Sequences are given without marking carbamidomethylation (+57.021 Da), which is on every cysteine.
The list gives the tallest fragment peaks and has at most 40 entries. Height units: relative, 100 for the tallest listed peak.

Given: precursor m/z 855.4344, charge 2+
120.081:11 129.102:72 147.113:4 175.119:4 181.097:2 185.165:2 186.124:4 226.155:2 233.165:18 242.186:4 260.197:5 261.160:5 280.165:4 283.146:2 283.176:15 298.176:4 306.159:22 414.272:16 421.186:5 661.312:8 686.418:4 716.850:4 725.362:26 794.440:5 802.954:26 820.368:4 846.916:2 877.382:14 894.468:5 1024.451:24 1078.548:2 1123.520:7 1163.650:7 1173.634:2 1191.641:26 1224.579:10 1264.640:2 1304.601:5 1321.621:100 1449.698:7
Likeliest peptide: FIKPTVFGGVQDDMR [very strong, 99%]
Error: -3.8 ppm
Intensity explained: 56%
Species: Homo sapiens
Order not shown by the fragments: F1-I2, P4-T5, G9-D12
Fragment assignments: 120.081: immonium F, 175.119: y1, 226.155: int(KP), 233.165: a2, 242.186: int(IK), 261.160: b2, 280.165: int(PTV-18), 298.176: int(PTV), 306.159: y2, 421.186: y3, 661.312: y12^2+, 686.418: b6, 716.850: y13-17^2+, 725.362: y13^2+, 820.368: y7, 846.916: p-17^2+, 877.382: y8, 1024.451: y9, 1123.520: y10, 1304.601: y12-17, 1321.621: y12

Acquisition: The sample comes from Homo sapiens. Sample conditions: run type: fraction series; strain: Hep3B; material: cells; health: hepatocellular carcinoma; method: Q Exactive, data-dependent LC-MS/MS; fraction: fraction 14. Acquired with HCD fragmentation.